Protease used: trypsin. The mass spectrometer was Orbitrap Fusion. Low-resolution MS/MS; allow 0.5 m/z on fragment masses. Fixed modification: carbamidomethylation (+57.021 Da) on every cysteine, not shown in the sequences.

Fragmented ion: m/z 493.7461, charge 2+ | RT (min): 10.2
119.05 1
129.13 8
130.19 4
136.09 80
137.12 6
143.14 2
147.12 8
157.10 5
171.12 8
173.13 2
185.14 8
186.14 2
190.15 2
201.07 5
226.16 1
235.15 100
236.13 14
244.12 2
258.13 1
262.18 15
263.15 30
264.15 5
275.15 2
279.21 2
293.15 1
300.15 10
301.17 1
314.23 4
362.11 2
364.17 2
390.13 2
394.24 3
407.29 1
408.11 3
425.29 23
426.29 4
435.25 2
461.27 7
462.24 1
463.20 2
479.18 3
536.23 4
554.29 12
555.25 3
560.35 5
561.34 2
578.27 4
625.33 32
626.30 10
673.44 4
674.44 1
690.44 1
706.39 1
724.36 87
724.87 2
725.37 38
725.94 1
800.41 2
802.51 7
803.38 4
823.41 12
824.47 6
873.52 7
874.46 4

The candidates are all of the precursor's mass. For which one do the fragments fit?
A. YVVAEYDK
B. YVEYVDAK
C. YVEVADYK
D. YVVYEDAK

A. b and y ions matched in the spectrum: 10 for A, 5 for B, 5 for C and 7 for D.

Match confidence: 99%
Ions assigned: y1 = 147.12, y2 = 262.18, y3 = 425.29, y4 = 554.29, y5 = 625.33, y6 = 724.36, y7 = 823.41, b2 = 263.15, y1-H2O = 129.13, y3-NH3 = 408.11, y4-H2O = 536.23, a2 = 235.15, y3+i = 426.29, y4+i = 555.25, y5+i = 626.30, y7+i = 824.47